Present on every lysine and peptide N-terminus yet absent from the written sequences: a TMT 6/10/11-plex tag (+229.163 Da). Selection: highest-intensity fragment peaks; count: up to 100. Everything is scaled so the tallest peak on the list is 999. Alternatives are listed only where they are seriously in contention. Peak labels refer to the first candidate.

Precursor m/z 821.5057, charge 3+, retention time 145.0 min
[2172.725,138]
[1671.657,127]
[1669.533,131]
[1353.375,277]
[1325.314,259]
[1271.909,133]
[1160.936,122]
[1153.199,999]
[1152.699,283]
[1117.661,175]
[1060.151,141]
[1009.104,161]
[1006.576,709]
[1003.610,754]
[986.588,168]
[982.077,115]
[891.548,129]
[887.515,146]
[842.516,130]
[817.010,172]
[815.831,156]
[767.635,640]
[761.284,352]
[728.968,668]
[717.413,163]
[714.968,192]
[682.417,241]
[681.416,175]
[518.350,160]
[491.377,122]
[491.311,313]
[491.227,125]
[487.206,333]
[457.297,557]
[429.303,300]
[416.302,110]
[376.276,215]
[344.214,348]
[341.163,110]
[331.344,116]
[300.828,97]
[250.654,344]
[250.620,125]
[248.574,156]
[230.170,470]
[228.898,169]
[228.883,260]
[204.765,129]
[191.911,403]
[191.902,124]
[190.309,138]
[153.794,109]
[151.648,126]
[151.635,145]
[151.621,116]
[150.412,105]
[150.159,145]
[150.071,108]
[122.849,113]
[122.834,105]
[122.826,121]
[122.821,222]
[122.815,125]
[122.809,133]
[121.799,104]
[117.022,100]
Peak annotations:
376.276 → y1
518.350 → y3
681.416 → y4
1006.576 → y7
682.417 → y8++
817.010 → y11++
1003.610 → y14++
1060.151 → y15++
344.214 → b1
457.297 → b2
717.413 → b4
887.515 → b6
986.588 → b7
728.968 → b9++
891.548 → b12++
429.303 → a2
815.831 → p-NH3+++
230.170 → intact tag
Best hit: NLPYIGVLKPEVYAAK [secure]
Mass error: +1.4 ppm
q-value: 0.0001
Measured neutral mass: 2461.495 Da

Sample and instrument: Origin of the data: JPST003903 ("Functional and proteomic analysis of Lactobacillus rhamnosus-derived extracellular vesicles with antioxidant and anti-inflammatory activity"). Taxon: Lacticaseibacillus rhamnosus. Experimental condition: strain: BS-Pro-8 (KCTC 15876BP); material: bacterial vesicles (extracellular vesicles and cell-derived vesicles, pooled); method: TMT 6-plex, nano-LC C18, Orbitrap Exploris 480; tmt channels: extracellular vesicles and cell-derived vesicles. Cleaved with trypsin. Note that fragmentation was by HCD.